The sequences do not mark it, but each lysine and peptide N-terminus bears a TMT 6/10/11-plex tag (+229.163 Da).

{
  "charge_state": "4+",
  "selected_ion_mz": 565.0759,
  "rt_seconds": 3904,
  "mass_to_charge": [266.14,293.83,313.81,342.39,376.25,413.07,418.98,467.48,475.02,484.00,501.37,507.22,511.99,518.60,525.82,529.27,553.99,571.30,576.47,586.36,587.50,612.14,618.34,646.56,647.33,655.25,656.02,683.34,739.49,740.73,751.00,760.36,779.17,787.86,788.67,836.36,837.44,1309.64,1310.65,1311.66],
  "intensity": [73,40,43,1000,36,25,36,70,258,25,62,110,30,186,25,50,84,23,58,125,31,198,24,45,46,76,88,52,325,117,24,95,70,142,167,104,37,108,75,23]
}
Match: ADIPLPEGEASPPAPPLK
Reliability: 0.99
Elemental formula: C98[13C]8H171N21[15N]2O30
Monoisotopic mass: 2256.2771 Da
Share of listed intensity explained: 75%
Bonds covered: 9 of 17
Protein match: V-type proton ATPase 116 kDa subunit a 2 (ATP6V0A2, Q9Y487)
Protein's organism: Homo sapiens
Precursor neutral mass: 2256.274 Da
Order taken from the database: A1-I3, P4-L5, P6-G8, P12-A14, P16-L17
Identified fragments:
y4++: 342.39
b5: 739.49
y7++: 475.02
b10++: 612.14
y8++: 518.60
b14++: 787.86
y3: 586.36
b11: 1309.64
b15++ or b6: 836.36
y13++: 760.36
y9++: 553.99
b11++: 655.25
b11 isotope: 1310.65
a3: 501.37
b9++: 576.47
y4: 683.34
b3: 529.27
y3++: 293.83
y1: 376.25
y3 isotope: 587.50
y10++: 618.34
y13-H2O++: 751.00

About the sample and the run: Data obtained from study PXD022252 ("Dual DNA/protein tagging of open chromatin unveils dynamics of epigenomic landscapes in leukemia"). Origin (species): Homo sapiens. The protease here was trypsin. Note that the data were acquired on LTQ Orbitrap with CID fragmentation. Fragment masses are of low resolution, good to about 0.5 m/z.